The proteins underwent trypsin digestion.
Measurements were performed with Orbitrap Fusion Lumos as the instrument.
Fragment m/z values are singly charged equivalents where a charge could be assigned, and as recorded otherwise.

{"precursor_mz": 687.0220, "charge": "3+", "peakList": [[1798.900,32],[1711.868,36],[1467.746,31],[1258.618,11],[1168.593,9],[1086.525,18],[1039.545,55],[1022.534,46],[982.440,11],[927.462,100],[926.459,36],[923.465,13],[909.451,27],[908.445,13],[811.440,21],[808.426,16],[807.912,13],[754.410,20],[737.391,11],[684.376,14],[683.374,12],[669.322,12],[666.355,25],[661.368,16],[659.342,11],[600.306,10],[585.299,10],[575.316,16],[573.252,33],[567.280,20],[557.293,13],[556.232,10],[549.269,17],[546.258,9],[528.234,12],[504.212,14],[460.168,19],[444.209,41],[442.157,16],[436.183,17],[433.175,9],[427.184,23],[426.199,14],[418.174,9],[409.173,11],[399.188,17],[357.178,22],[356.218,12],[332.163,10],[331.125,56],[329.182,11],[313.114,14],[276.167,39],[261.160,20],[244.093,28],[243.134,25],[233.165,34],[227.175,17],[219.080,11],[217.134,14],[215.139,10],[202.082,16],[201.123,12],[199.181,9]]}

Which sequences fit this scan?
LFSPFGELEEVHVALDTR (prob. 0.99)

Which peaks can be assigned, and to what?
276.17 (y2), 575.32 (y5), 811.44 (y7), 1039.55 (y9), 1168.59 (y10), 1467.75 (y13), 807.91 (y14^2+), 1711.87 (y15), 1798.90 (y16), 600.31 (y16^3+), 261.16 (b2), 329.18 (y6-NH3^2+), 1022.53 (y9-NH3), 233.17 (a2), 332.16 (FSP internal)